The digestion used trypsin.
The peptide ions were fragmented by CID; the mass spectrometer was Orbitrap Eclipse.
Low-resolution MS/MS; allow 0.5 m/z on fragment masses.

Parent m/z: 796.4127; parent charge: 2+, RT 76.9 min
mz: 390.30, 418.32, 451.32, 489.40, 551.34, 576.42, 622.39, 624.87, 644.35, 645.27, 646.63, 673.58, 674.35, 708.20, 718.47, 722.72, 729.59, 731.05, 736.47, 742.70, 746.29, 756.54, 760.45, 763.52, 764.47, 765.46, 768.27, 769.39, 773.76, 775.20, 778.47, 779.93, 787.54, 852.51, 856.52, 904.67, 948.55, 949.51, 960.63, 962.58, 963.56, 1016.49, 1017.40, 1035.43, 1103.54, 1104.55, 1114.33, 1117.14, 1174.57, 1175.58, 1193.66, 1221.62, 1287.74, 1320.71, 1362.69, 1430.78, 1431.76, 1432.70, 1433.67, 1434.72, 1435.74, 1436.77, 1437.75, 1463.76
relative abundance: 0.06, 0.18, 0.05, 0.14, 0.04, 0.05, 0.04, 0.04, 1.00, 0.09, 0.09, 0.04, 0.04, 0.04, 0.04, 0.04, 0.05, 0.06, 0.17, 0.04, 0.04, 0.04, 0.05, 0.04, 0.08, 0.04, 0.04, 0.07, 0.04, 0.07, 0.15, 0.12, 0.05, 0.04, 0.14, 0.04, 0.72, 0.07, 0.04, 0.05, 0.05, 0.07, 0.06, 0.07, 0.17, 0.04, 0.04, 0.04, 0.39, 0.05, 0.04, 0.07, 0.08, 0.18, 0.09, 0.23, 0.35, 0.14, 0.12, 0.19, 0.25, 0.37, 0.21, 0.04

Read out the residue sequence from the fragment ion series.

Precursor (2+) at m/z 796.4127: neutral mass 1590.811 Da.

y series (read from the C-terminus; start 19.018, water plus a proton):
y(n) 644.35: +625.33 = residues not identified by this step
y(n) 856.52: +212.17 = tentatively D + P, or L/I + V, order unknown
y(n) 1016.49: +159.97 = C(+57.02)
y(n) 1103.54: +87.05 = S
y(n) 1174.57: +71.03 = A
Beyond the last y ion, up to the whole peptide (MH+): 417.25 = L/I with the terminal +304.21

With a proton (1.007) as the starting point, the b ladder from the N-terminus reads:
b1 418.32: +417.31 = L/I with the terminal +304.21
b2 489.40: +71.08 = A
b3 576.42: +87.02 = S
b4 736.47: +160.05 = C(+57.02)
b6 948.55: +212.08 = tentatively D + P, or L/I + V, order unknown
b7 1035.43: +86.88 = S
b8 1221.62: +186.19 = W
b9 1320.71: +99.09 = V
Taking water and the last b ion from MH+ leaves 253.10 = tentatively P + R, order unknown

What the steps support is (+304.21)-LASC(+57.02)(212.08 Da)SWV(253.10 Da); they leave the rest open. Mass does not tell L from I, so L stands for either.

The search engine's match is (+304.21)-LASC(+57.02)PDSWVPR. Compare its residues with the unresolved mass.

PD accounts for the 212.08 gap (calc. 212.080).
PR accounts for the 253.10 gap (calc. 253.154).
Calculated mass 1590.815 Da; observed 1590.811 Da.

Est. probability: 0.99
Assigned peaks: a1 390.30; b1 418.32; b2 489.40; b3 576.42; y5 644.35; y5 isotope 645.27; b4-H2O 718.47; b4 736.47; parent-H2O²⁺ 787.54; y7 856.52; b6 948.55; b6 isotope 949.51; y8 1016.49; b7 1035.43; y9 1103.54; y9 isotope 1104.55; y10 1174.57; y10 isotope 1175.58; a8 1193.66; b8 1221.62; b9 1320.71